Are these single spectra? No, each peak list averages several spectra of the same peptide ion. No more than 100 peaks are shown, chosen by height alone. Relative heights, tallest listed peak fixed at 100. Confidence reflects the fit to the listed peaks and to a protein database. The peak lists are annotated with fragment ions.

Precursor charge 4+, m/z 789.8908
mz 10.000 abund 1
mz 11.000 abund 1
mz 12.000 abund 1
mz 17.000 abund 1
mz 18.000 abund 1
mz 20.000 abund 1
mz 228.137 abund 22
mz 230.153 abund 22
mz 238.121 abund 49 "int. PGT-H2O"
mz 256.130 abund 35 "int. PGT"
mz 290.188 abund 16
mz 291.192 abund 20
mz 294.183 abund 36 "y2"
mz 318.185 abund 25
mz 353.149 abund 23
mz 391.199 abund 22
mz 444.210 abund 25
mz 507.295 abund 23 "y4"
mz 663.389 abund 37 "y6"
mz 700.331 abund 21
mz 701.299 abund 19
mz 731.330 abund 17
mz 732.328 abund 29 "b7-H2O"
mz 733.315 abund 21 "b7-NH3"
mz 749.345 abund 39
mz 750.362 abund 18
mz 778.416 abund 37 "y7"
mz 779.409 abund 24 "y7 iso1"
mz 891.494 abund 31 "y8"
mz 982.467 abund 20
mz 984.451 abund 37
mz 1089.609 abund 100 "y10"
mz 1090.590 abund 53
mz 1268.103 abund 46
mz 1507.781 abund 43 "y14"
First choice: YGLETAN(deam)PVGPDGTYLPGTYPTLDGVNVFK
How sure: 0.60
Not ruled out: none of these (prob. 0.40)

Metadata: Sample species: Escherichia coli. Fragment ions were generated by HCD.